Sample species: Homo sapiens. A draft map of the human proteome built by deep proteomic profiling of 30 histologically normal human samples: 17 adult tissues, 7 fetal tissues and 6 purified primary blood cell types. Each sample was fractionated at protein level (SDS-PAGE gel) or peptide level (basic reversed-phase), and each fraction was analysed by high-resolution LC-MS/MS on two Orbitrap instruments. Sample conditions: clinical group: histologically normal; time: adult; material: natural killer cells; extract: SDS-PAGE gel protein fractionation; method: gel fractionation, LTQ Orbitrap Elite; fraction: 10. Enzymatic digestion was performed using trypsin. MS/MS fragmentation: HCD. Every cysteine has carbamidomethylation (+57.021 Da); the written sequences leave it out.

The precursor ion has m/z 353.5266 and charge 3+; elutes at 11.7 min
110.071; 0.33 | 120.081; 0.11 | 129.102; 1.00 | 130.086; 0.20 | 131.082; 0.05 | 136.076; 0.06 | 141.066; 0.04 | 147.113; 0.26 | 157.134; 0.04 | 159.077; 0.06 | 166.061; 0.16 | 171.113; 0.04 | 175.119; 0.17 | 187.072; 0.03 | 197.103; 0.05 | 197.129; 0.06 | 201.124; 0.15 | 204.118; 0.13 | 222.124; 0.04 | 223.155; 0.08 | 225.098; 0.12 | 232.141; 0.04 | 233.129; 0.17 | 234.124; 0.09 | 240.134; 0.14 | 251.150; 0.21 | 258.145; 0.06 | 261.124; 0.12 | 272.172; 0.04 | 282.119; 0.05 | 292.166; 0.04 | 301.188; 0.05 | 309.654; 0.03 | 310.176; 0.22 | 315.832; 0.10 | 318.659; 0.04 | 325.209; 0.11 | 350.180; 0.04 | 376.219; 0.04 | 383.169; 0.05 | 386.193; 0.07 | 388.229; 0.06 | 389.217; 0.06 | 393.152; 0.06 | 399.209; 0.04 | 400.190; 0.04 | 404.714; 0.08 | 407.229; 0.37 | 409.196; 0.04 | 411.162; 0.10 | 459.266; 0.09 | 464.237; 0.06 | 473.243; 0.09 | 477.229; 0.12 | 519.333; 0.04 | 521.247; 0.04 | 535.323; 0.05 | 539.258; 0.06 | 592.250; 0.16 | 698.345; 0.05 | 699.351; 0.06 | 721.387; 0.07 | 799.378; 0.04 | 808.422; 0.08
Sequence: LHSGEKPYK (confidence 35%); else IHSGEKPYK (confidence 35%); else IHSADKPYK (confidence 15%); else LHTGDKPYK (confidence 10%)
Observed mass: 1057.558 Da
Assignments (top candidate): 129.102 = y1-H2O, 407.229 = y3, 110.071 = imm(H), 147.113 = y1, 310.176 = y2, 251.150 = b2, 130.086 = y1-NH3, 204.118 = y3^2, 315.832 = y8^3, 411.162 = int. HSGE, 473.243 = y8^2, 808.422 = y7, 223.155 = a2, 404.714 = y7^2, 721.387 = y6, 136.076 = imm(Y), 389.217 = y3-H2O, 464.237 = y8-H2O^2, 282.119 = int. HSG, 535.323 = y4, 292.166 = y2-H2O